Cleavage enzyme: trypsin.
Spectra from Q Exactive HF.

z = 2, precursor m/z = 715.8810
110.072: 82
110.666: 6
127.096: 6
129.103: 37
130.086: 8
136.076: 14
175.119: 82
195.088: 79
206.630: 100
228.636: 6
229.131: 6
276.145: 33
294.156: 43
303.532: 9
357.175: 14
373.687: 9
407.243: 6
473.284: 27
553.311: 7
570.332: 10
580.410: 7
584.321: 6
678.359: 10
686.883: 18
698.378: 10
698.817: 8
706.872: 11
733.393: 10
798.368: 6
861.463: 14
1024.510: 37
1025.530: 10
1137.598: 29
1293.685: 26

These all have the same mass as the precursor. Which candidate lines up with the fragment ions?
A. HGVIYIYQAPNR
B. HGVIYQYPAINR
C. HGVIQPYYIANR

Select B (HGVIYQYPAINR). Matching the b and y ions to the spectrum gives 8 for A, 11 for B and 8 for C.

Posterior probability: 0.99
Identified fragments: imm(H) (110.072), imm(Y) (136.076), y1 (175.119), b2 (195.088), b3-H2O (276.145), b3 (294.156), b4 (407.243), y4 (473.284), y5-NH3 (553.311), y5 (570.332), precursor-H2O(2+) (706.872), y6 (733.393), y7 (861.463), y8 (1024.510), y9 (1137.598), y11 (1293.685)